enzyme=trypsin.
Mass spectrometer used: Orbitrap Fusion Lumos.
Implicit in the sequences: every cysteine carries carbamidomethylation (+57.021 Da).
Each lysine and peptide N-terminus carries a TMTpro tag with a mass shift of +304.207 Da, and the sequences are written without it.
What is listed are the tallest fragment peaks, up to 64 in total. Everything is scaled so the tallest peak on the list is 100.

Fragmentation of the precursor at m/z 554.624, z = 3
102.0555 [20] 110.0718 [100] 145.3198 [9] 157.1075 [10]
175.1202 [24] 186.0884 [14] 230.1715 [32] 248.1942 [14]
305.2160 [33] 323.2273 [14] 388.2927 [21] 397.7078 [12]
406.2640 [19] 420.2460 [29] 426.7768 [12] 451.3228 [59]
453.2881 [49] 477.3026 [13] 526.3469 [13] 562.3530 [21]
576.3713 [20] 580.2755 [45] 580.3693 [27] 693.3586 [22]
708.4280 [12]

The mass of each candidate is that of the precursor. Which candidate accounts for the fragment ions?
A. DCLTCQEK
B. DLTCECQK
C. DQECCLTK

Answer: A
Matched b and y fragment ions: 6 for A, 2 for B and 2 for C.

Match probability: 0.99
Peak identities:
451.32	y1
580.37	y2
708.43	y3
420.25	b1
580.28	b2
693.36	b3
562.35	y2-H2O
102.06	immonium E
305.22	whole tag